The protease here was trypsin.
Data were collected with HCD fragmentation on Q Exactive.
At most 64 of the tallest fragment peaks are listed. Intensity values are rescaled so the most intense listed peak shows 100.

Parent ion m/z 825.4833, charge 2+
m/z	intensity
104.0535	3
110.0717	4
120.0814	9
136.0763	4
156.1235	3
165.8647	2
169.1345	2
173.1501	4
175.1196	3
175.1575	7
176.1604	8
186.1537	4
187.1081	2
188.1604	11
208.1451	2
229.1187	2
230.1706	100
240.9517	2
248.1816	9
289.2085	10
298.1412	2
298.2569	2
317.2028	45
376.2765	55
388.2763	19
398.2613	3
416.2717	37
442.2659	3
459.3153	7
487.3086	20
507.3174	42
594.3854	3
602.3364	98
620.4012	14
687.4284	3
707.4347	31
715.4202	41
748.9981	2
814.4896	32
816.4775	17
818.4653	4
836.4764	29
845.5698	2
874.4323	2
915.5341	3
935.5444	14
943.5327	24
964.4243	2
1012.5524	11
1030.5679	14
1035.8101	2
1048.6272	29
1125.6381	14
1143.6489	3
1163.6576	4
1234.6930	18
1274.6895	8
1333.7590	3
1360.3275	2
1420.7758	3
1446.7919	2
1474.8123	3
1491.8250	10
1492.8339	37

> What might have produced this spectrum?
* (tmt)-SVADLVESIMK(tmt) (0.99)

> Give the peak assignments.
104.0535 immonium M, 229.1187 internal DL, 230.1706 tag ion, 289.2085 a1, 317.2028 b1, 376.2765 y1, 388.2763 a2, 398.2613 b2-H2O, 416.2717 b2, 459.3153 a3, 487.3086 b3, 507.3174 y2, 602.3364 b4, 620.4012 y3, 687.4284 a5, 707.4347 y4, 715.4202 b5, 814.4896 b6, 816.4775 p-H2O(2+), 818.4653 y5-H2O, 836.4764 y5, 915.5341 a7, 935.5444 y6, 943.5327 b7, 1012.5524 b8-H2O, 1030.5679 b8, 1048.6272 y7, 1125.6381 b9-H2O, 1143.6489 b9, 1163.6576 y8, 1234.6930 y9, 1274.6895 b10, 1333.7590 y10

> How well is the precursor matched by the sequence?
Calc. m/z 825.4810, error +2.7 ppm.

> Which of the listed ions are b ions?
b1, b2, b3, b4, b5, b6, b7, b8, b9 and b10.